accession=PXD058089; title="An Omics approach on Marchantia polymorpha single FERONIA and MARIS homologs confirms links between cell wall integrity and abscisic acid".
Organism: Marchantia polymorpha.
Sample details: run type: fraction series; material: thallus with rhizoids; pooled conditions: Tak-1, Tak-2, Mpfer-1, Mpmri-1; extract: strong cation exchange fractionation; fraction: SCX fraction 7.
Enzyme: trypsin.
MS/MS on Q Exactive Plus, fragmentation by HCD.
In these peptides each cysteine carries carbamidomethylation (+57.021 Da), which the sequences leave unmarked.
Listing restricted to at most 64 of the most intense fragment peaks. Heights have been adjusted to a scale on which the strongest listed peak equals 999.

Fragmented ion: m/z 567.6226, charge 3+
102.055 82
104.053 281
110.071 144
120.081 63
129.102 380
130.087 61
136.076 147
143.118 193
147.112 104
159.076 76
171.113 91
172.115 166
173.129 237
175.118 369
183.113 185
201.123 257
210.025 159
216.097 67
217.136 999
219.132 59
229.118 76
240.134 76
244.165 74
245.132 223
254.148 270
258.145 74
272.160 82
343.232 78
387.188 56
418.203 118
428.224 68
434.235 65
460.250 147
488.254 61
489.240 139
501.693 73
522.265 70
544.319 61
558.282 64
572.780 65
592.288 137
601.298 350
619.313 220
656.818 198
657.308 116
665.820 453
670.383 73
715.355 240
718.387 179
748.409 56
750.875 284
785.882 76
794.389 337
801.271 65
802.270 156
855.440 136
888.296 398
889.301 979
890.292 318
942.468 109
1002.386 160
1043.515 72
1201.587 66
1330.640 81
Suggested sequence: ISAVEGTTSHVNASATR (secure, 99%)
PTMs: none
Calculated monoisotopic mass: 1699.8489 Da
Mass error: -1.7 ppm
Bond coverage: 12 of 16
Organism: Marchantia polymorpha
Interpreted peaks:
mz,ion
665.82,y13^2
175.12,y1
601.30,y12^2
794.39,y16^2
750.88,y15^2
254.15,b3-H2O
201.12,b2
715.36,y14^2
173.13,a2
619.31,y6
656.82,y13-H2O^2
143.12,int(AV-CO)
183.11,b2-H2O
718.39,y7
110.07,immonium H
592.29,y12-H2O^2
855.44,y8
657.31,y13-NH3^2
942.47,y9
171.11,int(AV)
272.16,b3
102.06,immonium E
1330.64,y13
240.13,int(SAV-H2O)
785.88,y16-NH3^2
229.12,int(VE)
159.08,int(SA)
258.15,int(SAV)
244.17,a3
1043.52,y10
522.27,y10^2
428.22,y8^2
1201.59,y12
434.24,y4
387.19,int(SAVE)